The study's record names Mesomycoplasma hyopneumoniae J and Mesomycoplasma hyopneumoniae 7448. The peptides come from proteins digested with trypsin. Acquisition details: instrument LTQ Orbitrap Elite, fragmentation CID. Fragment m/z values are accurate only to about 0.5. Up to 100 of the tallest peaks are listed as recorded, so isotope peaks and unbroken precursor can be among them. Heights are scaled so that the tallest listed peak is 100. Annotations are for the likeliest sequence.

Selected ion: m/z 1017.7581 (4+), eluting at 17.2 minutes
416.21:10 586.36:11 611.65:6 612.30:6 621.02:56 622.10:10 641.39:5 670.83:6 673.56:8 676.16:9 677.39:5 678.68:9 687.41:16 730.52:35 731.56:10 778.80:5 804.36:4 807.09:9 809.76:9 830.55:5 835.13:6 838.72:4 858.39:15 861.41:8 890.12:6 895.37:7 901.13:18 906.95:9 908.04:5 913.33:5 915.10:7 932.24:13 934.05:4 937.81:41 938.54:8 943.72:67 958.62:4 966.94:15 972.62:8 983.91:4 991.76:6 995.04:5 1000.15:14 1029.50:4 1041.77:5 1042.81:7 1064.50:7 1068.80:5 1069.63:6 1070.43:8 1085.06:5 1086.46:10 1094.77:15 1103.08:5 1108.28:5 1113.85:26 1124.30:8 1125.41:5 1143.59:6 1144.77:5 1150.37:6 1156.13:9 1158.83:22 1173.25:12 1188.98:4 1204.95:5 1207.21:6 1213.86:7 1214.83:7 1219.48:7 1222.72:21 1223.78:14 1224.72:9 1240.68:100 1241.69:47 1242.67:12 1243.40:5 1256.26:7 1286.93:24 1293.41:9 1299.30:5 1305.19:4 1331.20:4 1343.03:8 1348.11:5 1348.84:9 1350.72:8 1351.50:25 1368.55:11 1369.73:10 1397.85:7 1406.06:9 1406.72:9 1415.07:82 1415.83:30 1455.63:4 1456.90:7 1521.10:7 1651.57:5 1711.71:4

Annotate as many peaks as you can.
416.21 y3; 586.36 y5; 621.02 y13++; 673.56 y6; 687.41 b12++ or b18+++; 730.52 y7; 731.56 y7 isotope; 858.39 y8; 861.41 b7; 901.13 b23+++; 943.72 b24+++; 966.94 b17++; 972.62 y9; 1029.50 y10; 1086.46 y11 or b9-NH3; 1094.77 b19++; 1113.85 b30+++; 1158.83 b20++; 1222.72 b21++ or y13-H2O; 1240.68 y13; 1241.69 y13 isotope; 1286.93 b22++; 1348.11 y25++; 1368.55 y14; 1369.73 y14 isotope; 1397.85 y26++; 1415.07 b24++

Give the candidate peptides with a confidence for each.
NIDKYLNNKGNVSSQQQQQQQQQQPGGGNQGSGLIQR, probability 99%

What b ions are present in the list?
b7, b17, b19, b20, b22, b23, b24 and b30.

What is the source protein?
Putative P216 surface protein (Q0H0E6, Mesomycoplasma hyopneumoniae), residues 305 to 341.

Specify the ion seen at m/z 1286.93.
That peak, m/z 1286.93, is b22++: the first 22 residues (NIDKYLNNKGNVSSQQQQQQQQ), charge 2+.